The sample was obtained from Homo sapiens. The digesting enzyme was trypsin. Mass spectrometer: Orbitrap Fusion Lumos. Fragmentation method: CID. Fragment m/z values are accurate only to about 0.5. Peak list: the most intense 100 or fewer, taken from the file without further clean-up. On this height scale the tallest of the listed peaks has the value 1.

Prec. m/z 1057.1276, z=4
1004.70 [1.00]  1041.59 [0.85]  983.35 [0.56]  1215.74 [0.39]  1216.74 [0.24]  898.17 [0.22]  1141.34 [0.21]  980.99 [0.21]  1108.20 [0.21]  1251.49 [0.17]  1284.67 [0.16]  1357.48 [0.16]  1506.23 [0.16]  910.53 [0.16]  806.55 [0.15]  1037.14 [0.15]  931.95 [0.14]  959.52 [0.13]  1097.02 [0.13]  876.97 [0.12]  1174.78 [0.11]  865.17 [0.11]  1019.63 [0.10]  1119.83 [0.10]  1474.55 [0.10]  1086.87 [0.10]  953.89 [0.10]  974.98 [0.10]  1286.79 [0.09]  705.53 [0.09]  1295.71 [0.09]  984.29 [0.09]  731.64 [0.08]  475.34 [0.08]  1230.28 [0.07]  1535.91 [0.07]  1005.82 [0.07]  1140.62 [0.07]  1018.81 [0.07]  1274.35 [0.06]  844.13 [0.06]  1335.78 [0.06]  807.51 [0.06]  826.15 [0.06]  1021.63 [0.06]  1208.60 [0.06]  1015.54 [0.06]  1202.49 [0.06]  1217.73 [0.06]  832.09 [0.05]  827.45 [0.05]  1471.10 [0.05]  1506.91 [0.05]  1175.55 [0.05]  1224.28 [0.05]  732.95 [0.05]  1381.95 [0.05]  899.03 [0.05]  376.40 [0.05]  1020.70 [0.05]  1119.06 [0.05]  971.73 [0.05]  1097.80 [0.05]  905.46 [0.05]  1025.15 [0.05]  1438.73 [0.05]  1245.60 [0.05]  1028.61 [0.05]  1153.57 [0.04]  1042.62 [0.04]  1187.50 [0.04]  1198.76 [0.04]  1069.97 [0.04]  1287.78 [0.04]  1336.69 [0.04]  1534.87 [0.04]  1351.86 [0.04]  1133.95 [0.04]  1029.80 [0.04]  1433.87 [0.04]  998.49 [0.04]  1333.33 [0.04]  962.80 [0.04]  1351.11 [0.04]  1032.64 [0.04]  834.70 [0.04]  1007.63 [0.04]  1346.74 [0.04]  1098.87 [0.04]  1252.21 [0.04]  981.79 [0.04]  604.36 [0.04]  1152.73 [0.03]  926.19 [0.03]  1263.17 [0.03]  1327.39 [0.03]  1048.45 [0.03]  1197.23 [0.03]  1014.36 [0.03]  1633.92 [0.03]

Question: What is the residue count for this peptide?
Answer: Number of residues: 35.

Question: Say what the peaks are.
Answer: 376.40 = y1; 475.34 = y2; 604.36 = y3; 705.53 = y4; 806.55 = y5; 905.46 = y6; 1019.63 = y7; 1215.74 = y9; 1286.79 = y10; 1433.87 = y11; 1534.87 = y12; 1633.92 = y13; 827.45 = b7; 1335.78 = b12; 1097.02 = b18²⁺; 865.17 = b22³⁺; 898.17 = b23³⁺; 980.99 = b25³⁺; 1506.23 = b26²⁺; 1004.70 = b26³⁺; 1174.78 = b31³⁺; 1198.76 = y9-NH3; 807.51 = y5 M+1; 1020.70 = y7 M+1; 1216.74 = y9 M+1; 1287.78 = y10 M+1; 1336.69 = b12 M+1

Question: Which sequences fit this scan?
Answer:
1) [TMT6plex]-IGGIGTVPVGRVETGVLK[TMT6plex]PGM[Oxidation]VVTFAPVNVTTEVK[TMT6plex] 0.98

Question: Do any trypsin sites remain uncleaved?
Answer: Missed sites: 1, after R11.